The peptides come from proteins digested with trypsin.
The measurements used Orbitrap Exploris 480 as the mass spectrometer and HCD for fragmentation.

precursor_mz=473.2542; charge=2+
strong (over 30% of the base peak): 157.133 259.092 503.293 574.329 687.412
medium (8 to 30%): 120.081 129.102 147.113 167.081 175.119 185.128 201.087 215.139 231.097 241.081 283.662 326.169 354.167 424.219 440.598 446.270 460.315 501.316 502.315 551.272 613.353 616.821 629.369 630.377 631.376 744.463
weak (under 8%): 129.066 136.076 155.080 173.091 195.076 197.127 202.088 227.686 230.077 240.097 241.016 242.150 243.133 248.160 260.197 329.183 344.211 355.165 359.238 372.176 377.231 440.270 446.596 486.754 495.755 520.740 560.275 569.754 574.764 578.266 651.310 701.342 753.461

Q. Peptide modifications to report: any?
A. The answer is no.

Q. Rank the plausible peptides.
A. EELAGSLAR, probability 99%

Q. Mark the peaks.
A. y1 at 175.119, y3 at 359.238, y4 at 446.270, y5 at 503.293, y6 at 574.329, y7 at 687.412, y7^2 at 344.211, b2 at 259.092, b3 at 372.176, b2-H2O at 241.081, b3-H2O at 354.167, a2 at 231.097, internal-AG at 129.066, internal-LA-CO at 157.133, internal-LA at 185.128, internal-EL-CO at 215.139, internal-LAG at 242.150, internal-EL at 243.133, internal-LAGS at 329.183